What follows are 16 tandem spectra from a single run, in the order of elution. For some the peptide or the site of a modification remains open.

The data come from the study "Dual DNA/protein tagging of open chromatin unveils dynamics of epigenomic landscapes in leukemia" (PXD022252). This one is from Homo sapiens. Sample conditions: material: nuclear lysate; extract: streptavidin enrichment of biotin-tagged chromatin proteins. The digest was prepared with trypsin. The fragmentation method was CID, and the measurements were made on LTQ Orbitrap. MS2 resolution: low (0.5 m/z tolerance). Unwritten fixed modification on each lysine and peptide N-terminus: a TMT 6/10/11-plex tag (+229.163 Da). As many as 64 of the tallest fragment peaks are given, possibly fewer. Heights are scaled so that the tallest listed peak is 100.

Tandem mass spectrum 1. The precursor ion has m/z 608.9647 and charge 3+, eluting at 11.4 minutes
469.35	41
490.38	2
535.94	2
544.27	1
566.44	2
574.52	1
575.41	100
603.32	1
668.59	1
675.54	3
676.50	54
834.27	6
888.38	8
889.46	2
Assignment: unidentified

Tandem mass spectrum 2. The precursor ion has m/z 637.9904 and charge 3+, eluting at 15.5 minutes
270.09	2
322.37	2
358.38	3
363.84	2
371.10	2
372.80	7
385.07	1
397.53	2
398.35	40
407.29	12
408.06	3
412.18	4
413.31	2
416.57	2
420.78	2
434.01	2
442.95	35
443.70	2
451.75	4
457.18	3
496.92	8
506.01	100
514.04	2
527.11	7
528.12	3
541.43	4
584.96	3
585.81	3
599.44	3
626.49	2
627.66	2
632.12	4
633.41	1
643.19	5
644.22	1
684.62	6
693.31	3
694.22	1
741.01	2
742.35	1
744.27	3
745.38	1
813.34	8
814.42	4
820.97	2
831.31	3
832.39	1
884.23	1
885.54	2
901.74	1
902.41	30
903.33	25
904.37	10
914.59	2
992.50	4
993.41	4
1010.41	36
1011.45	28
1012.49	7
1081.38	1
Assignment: QVGETSAPGDTLDGT[Dehydrated]PR [about even, 40%]; QVGETSAPGDT[Dehydrated]LDGTPR [less likely, 35%]; QVGETSAPGDTLD[Dehydrated]GTPR [less likely, 10%]
The peaks do not settle the modification site.
Peak annotations (best match): b6-18(2+) = 407.29; y4 = 412.18; y10(2+) = 506.01; y5 = 527.11; y5+i = 528.12; y11(2+) = 541.43; b4 = 643.19; b4+i = 644.22; b12(2+) = 693.31; b5 = 744.27; b5+i = 745.38; b6-18 = 813.34; b6 = 831.31; b6+i = 832.39; b7 = 902.41; y10-17 = 993.41; y10 = 1010.41; y10+i = 1011.45

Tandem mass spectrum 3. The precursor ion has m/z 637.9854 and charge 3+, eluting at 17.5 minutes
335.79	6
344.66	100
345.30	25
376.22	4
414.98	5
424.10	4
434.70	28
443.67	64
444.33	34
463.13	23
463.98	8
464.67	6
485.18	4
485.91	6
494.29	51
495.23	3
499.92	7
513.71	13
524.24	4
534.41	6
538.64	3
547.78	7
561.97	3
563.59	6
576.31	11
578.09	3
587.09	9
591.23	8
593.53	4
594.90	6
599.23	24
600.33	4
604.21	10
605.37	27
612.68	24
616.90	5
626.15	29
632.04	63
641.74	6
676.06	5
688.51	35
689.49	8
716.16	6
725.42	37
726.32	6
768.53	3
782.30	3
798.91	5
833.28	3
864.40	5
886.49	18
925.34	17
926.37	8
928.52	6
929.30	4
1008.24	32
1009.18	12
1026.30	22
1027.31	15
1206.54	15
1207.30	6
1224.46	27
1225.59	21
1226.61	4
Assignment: GGDS[Phospho]IGETPTPGASK [about even, 40%]
Peak annotations: y5(2+) = 344.66; y1 = 376.22; y7-18(2+) = 434.70; y7(2+) = 443.67; y2 or b7(2+) = 463.13; b8-98(2+) = 464.67; y8(2+) = 494.29; b8(2+) or b9-98(2+) = 513.71; y3 = 534.41; y10(2+) = 587.09; y4 = 591.23; b10-18(2+) or b10-17(2+) = 604.21; precursor-98(3+) = 605.37; b10(2+) or b11-98(2+) = 612.68; b4 = 626.15; precursor-18(3+) = 632.04; y5 = 688.51; y5+i = 689.49; b13(2+) = 725.42; y7 = 886.49; b7 = 925.34; b7+i = 926.37; b8-98 = 928.52; b8 = 1026.30; b8+i = 1027.31; b10-18 = 1206.54; b10 = 1224.46; b10+i = 1225.59

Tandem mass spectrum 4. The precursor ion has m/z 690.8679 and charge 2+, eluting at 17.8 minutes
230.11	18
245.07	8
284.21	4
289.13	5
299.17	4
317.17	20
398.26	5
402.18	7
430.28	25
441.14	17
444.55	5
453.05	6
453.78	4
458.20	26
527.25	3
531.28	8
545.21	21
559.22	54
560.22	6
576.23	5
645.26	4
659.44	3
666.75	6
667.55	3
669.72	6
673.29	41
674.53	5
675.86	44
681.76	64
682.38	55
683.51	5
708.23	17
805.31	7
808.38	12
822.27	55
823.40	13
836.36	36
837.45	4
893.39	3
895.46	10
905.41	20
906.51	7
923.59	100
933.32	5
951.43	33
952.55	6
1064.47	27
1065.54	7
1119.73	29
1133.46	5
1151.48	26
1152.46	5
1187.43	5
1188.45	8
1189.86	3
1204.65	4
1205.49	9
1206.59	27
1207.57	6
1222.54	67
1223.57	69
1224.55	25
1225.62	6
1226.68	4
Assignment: SLENYSPVSR [almost certain, 99%]
Intensity explained: 61%
Peak annotations: y2-17 = 245.07; a1 = 289.13; b1 = 317.17; a2 = 402.18; b2 = 430.28; y4-17 = 441.14; y4 = 458.20; y5-18 = 527.25; a3 = 531.28; y5 = 545.21; b3 = 559.22; b3+i = 560.22; a4 = 645.26; b4 = 673.29; precursor-18(2+) = 681.76; y6 = 708.23; y7-17 = 805.31; a5 = 808.38; y7 = 822.27; y7+i = 823.40; b5 = 836.36; b5+i = 837.45; a6 = 895.46; b6-18 = 905.41; b6 = 923.59; y8-18 = 933.32; y8 = 951.43; y8+i = 952.55; y9 = 1064.47; y9+i = 1065.54; b9-18 = 1188.45; b9 = 1206.59; b9+i = 1207.57

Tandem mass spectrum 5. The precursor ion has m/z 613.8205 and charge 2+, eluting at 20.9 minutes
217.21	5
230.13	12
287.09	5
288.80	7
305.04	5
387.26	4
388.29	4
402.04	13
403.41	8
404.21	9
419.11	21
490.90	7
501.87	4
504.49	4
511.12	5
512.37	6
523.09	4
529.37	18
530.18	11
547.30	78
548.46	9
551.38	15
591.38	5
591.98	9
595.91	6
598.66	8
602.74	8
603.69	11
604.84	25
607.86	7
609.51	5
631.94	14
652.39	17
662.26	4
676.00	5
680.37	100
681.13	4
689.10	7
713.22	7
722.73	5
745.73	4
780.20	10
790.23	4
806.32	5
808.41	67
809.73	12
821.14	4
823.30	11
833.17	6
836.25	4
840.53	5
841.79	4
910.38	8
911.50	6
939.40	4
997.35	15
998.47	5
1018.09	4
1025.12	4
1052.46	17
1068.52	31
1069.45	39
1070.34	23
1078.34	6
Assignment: SSFEQPFR [almost certain, 99%]
Intensity explained: 49%
Peak annotations: y2-17 = 305.04; y6-18(2+) = 403.41; b2 = 404.21; y3 = 419.11; y4 = 547.30; y4+i = 548.46; b3 = 551.38; precursor-18(2+) = 604.84; b4-18 = 662.26; b4 = 680.37; y6-17 = 806.32; b5 = 808.41; y6 = 823.30; y7 = 910.38; y7+i = 911.50; b7 = 1052.46

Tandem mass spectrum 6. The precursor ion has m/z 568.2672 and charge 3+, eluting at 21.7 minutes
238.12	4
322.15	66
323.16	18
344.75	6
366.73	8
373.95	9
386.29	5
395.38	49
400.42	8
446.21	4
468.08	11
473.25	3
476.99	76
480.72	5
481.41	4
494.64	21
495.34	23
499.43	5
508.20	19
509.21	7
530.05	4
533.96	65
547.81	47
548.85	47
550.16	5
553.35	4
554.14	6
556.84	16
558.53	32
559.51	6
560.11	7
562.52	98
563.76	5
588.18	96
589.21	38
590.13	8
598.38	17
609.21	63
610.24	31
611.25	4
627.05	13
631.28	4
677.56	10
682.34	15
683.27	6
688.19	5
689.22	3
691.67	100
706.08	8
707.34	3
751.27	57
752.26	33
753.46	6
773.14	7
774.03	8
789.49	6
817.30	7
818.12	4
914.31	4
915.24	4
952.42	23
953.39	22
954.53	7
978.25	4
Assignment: ENDYYT[Dehydrated]PTGEFR [highly likely, 90%]
Intensity explained: 68%
Peak annotations: y2 = 322.15; y7(2+) = 395.38; b2 = 473.25; y8(2+) = 476.99; y4 = 508.20; y4+i = 509.21; b7(2+) = 547.81; y9(2+) = 558.53; precursor-18(3+) = 562.52; b3 = 588.18; b3+i = 589.21; b8(2+) = 598.38; y5 = 609.21; y5+i = 610.24; b9(2+) = 627.05; b10-18(2+) = 682.34; b10(2+) = 691.67; b4 = 751.27; b4+i = 752.26; b5 = 914.31; y8 = 952.42

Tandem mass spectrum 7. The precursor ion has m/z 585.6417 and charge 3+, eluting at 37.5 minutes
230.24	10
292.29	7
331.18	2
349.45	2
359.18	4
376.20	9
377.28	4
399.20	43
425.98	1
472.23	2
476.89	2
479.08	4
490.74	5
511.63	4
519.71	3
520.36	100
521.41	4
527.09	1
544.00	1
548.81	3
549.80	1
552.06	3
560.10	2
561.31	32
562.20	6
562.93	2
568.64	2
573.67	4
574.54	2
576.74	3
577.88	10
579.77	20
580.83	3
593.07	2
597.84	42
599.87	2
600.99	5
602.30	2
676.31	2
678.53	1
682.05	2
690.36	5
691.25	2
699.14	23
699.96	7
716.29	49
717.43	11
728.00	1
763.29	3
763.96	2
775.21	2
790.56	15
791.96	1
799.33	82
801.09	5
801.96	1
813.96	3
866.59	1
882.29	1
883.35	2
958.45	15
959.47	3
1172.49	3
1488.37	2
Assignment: ELEDLEVDGQK + a sodium ion in place of a proton (+21.982 Da) (site open) [highly likely, 90%]
Peak annotations: a1 = 331.18; y1 = 376.20; y5(2+) = 399.20; b2 = 472.23; y7(2+) = 520.36; y3 = 561.31; y3+i = 562.20; y8(2+) = 577.88; precursor-18(3+) = 579.77; b8(2+) = 597.84; y10(2+) = 699.14; b4 = 716.29; b4+i = 717.43; b6 = 958.45; b6+i = 959.47

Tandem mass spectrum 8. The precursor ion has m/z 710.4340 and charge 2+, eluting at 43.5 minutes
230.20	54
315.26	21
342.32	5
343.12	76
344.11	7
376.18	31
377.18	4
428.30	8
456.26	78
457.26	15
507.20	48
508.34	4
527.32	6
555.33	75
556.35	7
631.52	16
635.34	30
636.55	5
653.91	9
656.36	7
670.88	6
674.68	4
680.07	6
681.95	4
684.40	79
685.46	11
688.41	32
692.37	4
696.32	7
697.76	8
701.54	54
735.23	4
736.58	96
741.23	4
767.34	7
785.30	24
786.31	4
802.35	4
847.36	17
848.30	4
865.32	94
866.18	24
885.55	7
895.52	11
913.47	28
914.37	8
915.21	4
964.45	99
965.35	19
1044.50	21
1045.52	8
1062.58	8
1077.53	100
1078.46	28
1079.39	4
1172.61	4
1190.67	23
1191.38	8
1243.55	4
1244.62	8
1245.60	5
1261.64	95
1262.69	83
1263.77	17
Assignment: LLVETQMK [almost certain, 99%]
Intensity explained: 66%
Peak annotations: a1 = 315.26; b1 = 343.12; y1 = 376.18; y1+i = 377.18; a2 = 428.30; b2 = 456.26; b2+i = 457.26; y2 = 507.20; y2+i = 508.34; a3 = 527.32; b3 = 555.33; b3+i = 556.35; y3 = 635.34; a4 = 656.36; b4 = 684.40; b4+i = 685.46; precursor-18(2+) = 701.54; b5-18 = 767.34; b5 = 785.30; b5+i = 786.31; y5-18 = 847.36; y5 = 865.32; y5+i = 866.18; a6 = 885.55; b6-18 = 895.52; b6 = 913.47; b6+i = 914.37; y6 = 964.45; y6+i = 965.35; b7 = 1044.50; b7+i = 1045.52; y7 = 1077.53; y7+i = 1078.46

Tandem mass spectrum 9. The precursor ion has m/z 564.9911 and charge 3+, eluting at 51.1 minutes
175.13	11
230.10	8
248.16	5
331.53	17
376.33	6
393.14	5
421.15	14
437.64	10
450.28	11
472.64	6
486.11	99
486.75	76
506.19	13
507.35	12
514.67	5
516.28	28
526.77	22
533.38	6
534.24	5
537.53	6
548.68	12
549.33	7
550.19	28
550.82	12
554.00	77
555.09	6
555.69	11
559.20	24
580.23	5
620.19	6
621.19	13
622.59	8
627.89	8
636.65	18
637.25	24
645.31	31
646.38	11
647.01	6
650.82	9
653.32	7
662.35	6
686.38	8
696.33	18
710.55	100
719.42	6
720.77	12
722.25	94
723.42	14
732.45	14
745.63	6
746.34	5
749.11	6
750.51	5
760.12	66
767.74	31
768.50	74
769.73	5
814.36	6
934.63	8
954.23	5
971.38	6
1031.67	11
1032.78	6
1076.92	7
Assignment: YLRPPN[Deamidated]TSLFVR [almost certain, 98%]
Intensity explained: 52%
Peak annotations: y1 = 175.13; b3(2+) = 331.53; b1 = 393.14; y3 = 421.15; b6(2+) = 486.11; b2 = 506.19; y9(2+) or y4-18 = 516.28; precursor-18(3+) = 559.20; b8(2+) = 580.23; y5 = 621.19; b9-18(2+) = 627.89; b9(2+) = 637.25; b3-17 = 645.31; b3-17+i = 646.38; y11(2+) = 650.82; b3 = 662.35; b10(2+) = 710.55; y6 = 722.25; y6+i = 723.42; b11(2+) = 760.12; y8 = 934.63; b6 = 971.38; y9 = 1031.67; y9+i = 1032.78

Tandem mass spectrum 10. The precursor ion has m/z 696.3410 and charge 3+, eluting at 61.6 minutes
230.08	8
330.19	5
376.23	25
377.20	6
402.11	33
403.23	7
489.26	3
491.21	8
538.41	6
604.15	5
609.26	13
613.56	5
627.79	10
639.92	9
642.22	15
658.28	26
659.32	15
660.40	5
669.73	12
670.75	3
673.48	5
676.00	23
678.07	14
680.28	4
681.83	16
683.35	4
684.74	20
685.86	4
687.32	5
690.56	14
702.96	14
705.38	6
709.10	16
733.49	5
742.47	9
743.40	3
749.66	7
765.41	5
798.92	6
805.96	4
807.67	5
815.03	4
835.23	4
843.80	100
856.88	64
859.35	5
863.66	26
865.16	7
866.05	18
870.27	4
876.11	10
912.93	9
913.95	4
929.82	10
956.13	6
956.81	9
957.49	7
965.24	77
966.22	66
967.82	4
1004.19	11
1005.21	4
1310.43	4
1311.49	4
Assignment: GDGPWYYYETIDK + a sodium ion in place of a proton (+21.982 Da) (site open) [highly likely, 90%]
Peak annotations: y1 = 376.23; y1+i = 377.20; b2 = 402.11; b2+i = 403.23; y2 = 491.21; y3 = 604.15; y8(2+) = 673.48; y4-18 = 687.32; precursor-18(3+) = 690.56; y4 = 705.38; b10(2+) or b5 = 742.47; b11(2+) = 798.92; y10-18(2+) = 805.96; y10(2+) = 815.03; y11(2+) = 843.80

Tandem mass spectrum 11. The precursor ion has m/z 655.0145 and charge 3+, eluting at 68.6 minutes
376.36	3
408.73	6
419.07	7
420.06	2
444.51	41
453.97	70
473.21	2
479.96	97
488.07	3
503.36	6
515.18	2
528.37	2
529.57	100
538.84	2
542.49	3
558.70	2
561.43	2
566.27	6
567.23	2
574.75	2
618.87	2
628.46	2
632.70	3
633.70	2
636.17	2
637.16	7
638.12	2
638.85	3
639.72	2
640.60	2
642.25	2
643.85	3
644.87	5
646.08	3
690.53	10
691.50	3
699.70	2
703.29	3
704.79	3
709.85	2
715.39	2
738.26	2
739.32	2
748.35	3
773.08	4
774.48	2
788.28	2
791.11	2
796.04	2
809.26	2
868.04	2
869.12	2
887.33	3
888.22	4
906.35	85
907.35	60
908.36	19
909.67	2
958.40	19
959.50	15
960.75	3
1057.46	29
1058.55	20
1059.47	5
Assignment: MLNDIAAVPATAM[Oxidation]PFR [almost certain, 99%]
Intensity explained: 60%
Peak annotations: y3 = 419.07; y3+i = 420.06; y8(2+) = 453.97; y9(2+) = 503.36; b8(2+) = 529.57; y10(2+) = 538.84; y5 = 637.16; y5+i = 638.12; b12-18(2+) = 690.53; b4 = 703.29; y6 = 738.26; b6 = 887.33; y8 = 906.35; y8+i = 907.35; b7 = 958.40; b8 = 1057.46; b8+i = 1058.55

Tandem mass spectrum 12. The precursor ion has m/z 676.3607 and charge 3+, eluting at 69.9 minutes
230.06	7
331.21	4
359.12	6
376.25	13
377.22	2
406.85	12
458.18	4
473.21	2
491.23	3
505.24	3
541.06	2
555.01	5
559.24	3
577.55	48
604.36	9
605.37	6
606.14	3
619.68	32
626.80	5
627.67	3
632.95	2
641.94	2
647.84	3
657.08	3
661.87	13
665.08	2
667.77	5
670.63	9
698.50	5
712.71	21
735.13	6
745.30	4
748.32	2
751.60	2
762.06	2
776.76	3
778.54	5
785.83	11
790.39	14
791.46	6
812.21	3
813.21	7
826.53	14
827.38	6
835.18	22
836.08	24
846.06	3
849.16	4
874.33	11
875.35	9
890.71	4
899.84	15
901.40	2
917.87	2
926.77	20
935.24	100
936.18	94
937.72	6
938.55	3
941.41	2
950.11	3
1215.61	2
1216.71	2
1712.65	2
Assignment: unassigned

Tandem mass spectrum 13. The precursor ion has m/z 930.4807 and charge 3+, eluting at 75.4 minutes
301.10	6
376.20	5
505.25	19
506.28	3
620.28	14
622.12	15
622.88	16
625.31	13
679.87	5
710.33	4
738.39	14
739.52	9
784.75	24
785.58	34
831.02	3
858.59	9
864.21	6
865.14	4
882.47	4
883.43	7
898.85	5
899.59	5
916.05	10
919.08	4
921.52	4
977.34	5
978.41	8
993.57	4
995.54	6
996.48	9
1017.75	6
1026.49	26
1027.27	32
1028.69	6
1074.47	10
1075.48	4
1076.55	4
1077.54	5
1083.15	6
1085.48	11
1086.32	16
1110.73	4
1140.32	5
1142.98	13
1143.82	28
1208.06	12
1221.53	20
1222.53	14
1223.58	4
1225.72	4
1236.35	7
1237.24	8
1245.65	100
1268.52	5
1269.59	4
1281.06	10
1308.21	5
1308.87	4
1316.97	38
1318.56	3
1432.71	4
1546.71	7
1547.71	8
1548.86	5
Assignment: APLNIPGTPVLEDFPQNDDEK with a sodium ion in place of a proton (+21.982 Da); the site is not settled [highly likely, 90%]
Peak annotations: b1 = 301.10; y1 = 376.20; y2 = 505.25; y2+i = 506.28; y3 = 620.28; b4 = 625.31; y9(2+) = 679.87; b5 = 738.39; b13(2+) = 784.75; b14(2+) = 858.59; y13(2+) = 898.85; y6 = 977.34; y15(2+) = 978.41; b8 = 993.57; y16(2+) = 1026.49; y7 = 1074.47; y7+i = 1075.48; y17(2+) = 1083.15; b18(2+) = 1085.48; b19(2+) = 1142.98; b20(2+) = 1208.06; y8 = 1221.53; y8+i = 1222.53

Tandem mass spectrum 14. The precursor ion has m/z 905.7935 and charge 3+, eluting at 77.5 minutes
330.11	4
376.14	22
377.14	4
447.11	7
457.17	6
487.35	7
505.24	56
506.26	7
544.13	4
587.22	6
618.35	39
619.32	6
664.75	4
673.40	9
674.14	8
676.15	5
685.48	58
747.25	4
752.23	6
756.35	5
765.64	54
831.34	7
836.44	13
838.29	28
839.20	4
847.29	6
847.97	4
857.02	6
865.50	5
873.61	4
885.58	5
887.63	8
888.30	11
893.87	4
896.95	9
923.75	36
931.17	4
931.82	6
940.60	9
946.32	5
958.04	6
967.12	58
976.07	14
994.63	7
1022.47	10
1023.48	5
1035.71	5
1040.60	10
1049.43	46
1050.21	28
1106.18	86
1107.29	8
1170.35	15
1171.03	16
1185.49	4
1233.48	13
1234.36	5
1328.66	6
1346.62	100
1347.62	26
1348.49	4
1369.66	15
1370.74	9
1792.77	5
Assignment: QVSEGTDN[Deamidated]GDLPSYVSAFIEK [highly likely, 95%]
Intensity explained: 85%
Peak annotations: a1 = 330.11; y1 = 376.14; y1+i = 377.14; b2 = 457.17; y2-18 = 487.35; y2 = 505.24; y2+i = 506.26; b3 = 544.13; y3 = 618.35; y3+i = 619.32; b11-18(2+) = 664.75; b4 = 673.40; b11(2+) = 674.14; y10(2+) = 685.48; y4 or b13(2+) = 765.64; b6 = 831.34; y5 = 836.44; b14-18(2+) = 838.29; b14(2+) = 847.29; y14(2+) = 885.58; b15-18(2+) or b15-17(2+) = 888.30; b15(2+) = 896.95; y6 = 923.75; b16(2+) = 940.60; b7 = 946.32; b17-18(2+) = 967.12; b17(2+) = 976.07; y7 = 1022.47; y7+i = 1023.48; b18-18(2+) = 1040.60; b18(2+) = 1049.43; b19(2+) = 1106.18; b20(2+) or y20-18(2+) = 1170.35; y8 = 1185.49; b10 = 1233.48; b10+i = 1234.36; b11-18 = 1328.66; b11 = 1346.62; b11+i = 1347.62; y10 = 1369.66; y10+i = 1370.74; b15 = 1792.77

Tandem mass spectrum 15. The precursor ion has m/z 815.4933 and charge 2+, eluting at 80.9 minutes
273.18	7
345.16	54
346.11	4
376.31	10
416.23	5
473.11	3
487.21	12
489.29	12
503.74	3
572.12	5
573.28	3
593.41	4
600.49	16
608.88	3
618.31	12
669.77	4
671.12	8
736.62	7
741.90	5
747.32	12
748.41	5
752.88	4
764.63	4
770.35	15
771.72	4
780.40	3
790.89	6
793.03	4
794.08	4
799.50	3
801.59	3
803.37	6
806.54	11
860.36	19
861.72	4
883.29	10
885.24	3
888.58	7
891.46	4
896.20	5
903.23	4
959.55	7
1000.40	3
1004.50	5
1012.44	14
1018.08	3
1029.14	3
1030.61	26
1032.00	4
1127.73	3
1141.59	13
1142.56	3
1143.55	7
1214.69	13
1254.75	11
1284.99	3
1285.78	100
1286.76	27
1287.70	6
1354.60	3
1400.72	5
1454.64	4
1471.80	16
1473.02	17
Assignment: N[Deamidated]AAIAVLEELK [almost certain, 99%]
Intensity explained: 62%
Peak annotations: b1 = 345.16; y1 = 376.31; b2 = 416.23; b3 = 487.21; y2 = 489.29; y3 = 618.31; y4 = 747.32; y4+i = 748.41; b6 = 770.35; precursor-18(2+) = 806.54; y5 = 860.36; y6 = 959.55; b8 = 1012.44; y7 = 1030.61; b9 = 1141.59; b9+i = 1142.56; y9 = 1214.69; b10 = 1254.75; y10 = 1285.78; y10+i = 1286.76

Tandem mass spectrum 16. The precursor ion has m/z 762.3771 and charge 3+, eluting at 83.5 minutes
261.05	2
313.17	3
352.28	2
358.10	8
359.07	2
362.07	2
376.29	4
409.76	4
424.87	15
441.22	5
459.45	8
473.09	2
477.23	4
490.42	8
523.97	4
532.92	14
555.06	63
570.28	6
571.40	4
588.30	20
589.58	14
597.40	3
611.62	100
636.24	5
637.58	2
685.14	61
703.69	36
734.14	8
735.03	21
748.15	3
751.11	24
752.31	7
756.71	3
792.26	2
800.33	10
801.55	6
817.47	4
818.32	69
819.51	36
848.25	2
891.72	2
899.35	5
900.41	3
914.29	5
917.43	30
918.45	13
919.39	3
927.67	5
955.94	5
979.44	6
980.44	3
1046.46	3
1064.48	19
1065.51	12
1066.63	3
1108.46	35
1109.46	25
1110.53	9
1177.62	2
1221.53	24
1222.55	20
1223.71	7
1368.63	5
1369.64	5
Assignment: FMQDPMEIFVDDET[Dehydrated]K [highly likely, 85%]; FMQDPMEIFVDDE[Dehydrated]TK [less likely, 5%]
The peaks do not settle the modification site.
Intensity explained: 76%
Peak annotations (best match): y4(2+) = 352.28; y1 = 376.29; y5(2+) = 409.76; b5(2+) = 424.87; y2-18 = 441.22; b6(2+) = 490.42; y7(2+) = 532.92; b7(2+) = 555.06; y3-18 = 570.28; y3 = 588.30; y8(2+) = 589.58; b8(2+) = 611.62; b3 = 636.24; b9(2+) = 685.14; y5-18 = 800.33; y5 = 818.32; y5+i = 819.51; b5 = 848.25; y6-18 = 899.35; y6 = 917.43; y6+i = 918.45; b6 = 979.44; b6+i = 980.44; y7-18 = 1046.46; y7 = 1064.48; y7+i = 1065.51; b7 = 1108.46; b7+i = 1109.46; y8 = 1177.62; b8 = 1221.53; b8+i = 1222.55; b9 = 1368.63; b9+i = 1369.64